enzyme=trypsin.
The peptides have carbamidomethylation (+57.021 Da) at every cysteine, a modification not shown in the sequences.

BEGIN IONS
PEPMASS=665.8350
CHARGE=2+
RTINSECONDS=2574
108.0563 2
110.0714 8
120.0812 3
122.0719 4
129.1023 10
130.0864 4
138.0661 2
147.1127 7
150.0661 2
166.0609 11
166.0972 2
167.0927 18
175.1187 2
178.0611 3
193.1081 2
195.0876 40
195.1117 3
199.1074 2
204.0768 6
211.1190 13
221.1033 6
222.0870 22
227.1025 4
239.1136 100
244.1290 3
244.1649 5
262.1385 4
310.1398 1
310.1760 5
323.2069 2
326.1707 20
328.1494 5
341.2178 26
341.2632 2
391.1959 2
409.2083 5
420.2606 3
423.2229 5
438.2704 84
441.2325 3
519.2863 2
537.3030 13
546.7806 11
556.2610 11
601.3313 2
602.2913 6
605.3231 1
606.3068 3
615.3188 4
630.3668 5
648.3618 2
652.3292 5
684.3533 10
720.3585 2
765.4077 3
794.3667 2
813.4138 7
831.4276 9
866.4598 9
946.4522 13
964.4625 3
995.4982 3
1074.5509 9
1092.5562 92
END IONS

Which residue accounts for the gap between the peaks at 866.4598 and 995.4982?
The match is glutamate (E): gap 129.0384, residue mass 129.0426.

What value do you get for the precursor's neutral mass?
(m/z − 1.00728) × 2 = 1329.655 Da.

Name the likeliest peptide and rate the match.
THPETLDKFDK
P(correct): 0.99

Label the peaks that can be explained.
147.1127 [y1+], 262.1385 [y2+], 409.2083 [y3+], 537.3030 [y4+], 652.3292 [y5+], 765.4077 [y6+], 866.4598 [y7+], 995.4982 [y8+], 1092.5562 [y9+], 546.7806 [y9++], 239.1136 [b2+], 794.3667 [b7+], 129.1023 [y1-H2O+], 130.0864 [y1-NH3+], 244.1290 [y2-H2O+], 391.1959 [y3-H2O+], 519.2863 [y4-H2O+], 1074.5509 [y9-H2O+], 606.3068 [y10-H2O++], 221.1033 [b2-H2O+], 211.1190 [a2+], 199.1074 [internal PE-CO], 227.1025 [internal PE], 310.1398 [internal PET-H2O], 328.1494 [internal PET], 441.2325 [internal PETL], 556.2610 [internal PETLD], 684.3533 [internal PETLDK], 110.0714 [imm. H], 120.0812 [imm. F]